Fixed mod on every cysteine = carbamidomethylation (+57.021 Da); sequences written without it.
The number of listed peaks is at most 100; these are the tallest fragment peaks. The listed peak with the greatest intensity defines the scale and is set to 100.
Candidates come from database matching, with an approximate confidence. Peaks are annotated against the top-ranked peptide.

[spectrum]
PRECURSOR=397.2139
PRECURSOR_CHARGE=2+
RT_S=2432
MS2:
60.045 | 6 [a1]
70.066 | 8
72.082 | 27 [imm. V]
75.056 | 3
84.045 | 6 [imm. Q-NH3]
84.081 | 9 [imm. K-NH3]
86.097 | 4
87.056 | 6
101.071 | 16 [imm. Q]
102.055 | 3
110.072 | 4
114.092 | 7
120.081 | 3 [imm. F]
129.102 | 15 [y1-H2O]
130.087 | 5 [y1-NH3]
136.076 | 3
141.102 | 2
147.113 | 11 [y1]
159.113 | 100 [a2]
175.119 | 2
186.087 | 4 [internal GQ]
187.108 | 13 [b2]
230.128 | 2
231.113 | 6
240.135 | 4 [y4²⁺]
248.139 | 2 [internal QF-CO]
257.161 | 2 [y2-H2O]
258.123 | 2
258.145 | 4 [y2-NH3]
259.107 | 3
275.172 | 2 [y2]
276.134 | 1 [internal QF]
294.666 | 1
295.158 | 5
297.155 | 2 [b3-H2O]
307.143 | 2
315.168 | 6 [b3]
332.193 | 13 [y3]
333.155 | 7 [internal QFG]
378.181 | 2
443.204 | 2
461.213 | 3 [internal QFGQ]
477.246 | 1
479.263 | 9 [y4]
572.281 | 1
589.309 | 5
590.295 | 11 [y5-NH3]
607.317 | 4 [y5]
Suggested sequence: SVQFGQK [firm, 99%]
PTMs: none; Molecular formula: C35H56N10O11; Calculated monoisotopic mass: 792.4130 Da; Matched intensity: 80%; Cleavages seen: 5 of 6; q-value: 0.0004; Precursor neutral mass: 792.413 Da

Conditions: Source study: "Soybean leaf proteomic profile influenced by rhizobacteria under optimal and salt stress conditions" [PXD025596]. The material is from Glycine max. The sample: material: leaf; setting: growth chamber, vermiculite; time: 28 days after planting. The proteins underwent trypsin digestion. Data were collected on Q Exactive HF.